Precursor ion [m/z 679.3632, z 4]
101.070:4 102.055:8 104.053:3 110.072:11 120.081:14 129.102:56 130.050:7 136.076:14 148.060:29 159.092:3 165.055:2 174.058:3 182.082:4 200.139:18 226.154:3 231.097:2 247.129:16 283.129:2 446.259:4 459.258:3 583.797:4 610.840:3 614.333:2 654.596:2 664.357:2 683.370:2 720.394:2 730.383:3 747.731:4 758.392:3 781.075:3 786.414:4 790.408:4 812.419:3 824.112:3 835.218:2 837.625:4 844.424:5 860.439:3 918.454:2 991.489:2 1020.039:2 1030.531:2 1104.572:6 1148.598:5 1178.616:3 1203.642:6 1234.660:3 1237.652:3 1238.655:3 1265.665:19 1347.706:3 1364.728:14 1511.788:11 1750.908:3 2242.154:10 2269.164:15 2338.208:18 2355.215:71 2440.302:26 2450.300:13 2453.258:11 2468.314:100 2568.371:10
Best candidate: AKTEWLDGKHVVFGKVKEGMNIVE
Estimated probability: 90%
Runners-up: nothing close
Mods: none | Elemental formula: C123H196N32O35S | Precursor mass error: -0.9 ppm | Intensity explained: 66% | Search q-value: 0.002 | Source protein: Peptidyl-prolyl cis-trans isomerase A (Ppia, P17742) | Taxon: Mus musculus | Precursor neutral mass: 2713.424 Da
Annotated peaks: 2468.314 b22 | 2355.215 b21 | 148.060 y1 | 2440.302 a22 | 1265.665 b11 | 200.139 b2 | 2338.208 b21-NH3 | 247.129 y2 | 120.081 Imm-F | 1364.728 b12 | 2450.300 b22-H2O | 1511.788 b13 | 110.072 Imm-H | 102.055 Imm-E | 130.050 y1-H2O | 1203.642 y11 | 1148.598 b10-H2O | 844.424 b7 | 747.731 b20^3 | 583.797 b10^2 | 1347.706 b12-NH3 | 159.092 Imm-W | 104.053 Imm-M | 1234.660 b22^2 | 231.097 internal TE

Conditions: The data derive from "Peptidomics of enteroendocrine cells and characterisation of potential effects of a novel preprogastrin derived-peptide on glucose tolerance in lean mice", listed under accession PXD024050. Sample organism: Mus musculus. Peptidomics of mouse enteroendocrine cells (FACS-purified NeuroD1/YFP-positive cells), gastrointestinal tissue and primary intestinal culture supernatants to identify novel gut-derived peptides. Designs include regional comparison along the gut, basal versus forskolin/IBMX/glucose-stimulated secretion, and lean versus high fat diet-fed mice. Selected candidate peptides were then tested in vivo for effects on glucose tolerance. No protease step here; the peptides were measured undigested. Acquired on Q Exactive.